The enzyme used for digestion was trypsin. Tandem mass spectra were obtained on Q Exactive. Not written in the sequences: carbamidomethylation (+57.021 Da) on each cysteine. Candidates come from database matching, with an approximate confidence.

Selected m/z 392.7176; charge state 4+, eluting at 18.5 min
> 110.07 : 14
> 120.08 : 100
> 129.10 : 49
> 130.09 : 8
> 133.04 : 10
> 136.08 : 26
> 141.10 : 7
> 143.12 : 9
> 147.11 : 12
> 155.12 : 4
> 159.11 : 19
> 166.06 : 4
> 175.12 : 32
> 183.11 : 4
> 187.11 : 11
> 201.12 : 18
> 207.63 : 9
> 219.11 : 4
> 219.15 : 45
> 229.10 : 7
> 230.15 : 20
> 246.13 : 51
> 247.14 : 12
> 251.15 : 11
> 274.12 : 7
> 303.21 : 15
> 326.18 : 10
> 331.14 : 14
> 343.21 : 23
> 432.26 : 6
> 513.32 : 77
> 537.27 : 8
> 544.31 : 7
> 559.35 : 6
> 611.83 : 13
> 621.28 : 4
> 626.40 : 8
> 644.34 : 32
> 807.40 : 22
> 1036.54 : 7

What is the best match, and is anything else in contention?
1) VFVSVTKYPDEKR [very high]

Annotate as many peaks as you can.
120.08 = immonium F, 136.08 = immonium Y, 159.11 = internal VS-CO, 175.12 = y1, 183.11 = internal VT-H2O, 187.11 = internal VS, 201.12 = internal VT, 207.63 = y3-H2O(2+), 219.15 = a2, 230.15 = internal TK, 247.14 = b2, 303.21 = y2, 432.26 = y3, 611.83 = y10(2+), 644.34 = y5, 807.40 = y6, 1036.54 = y8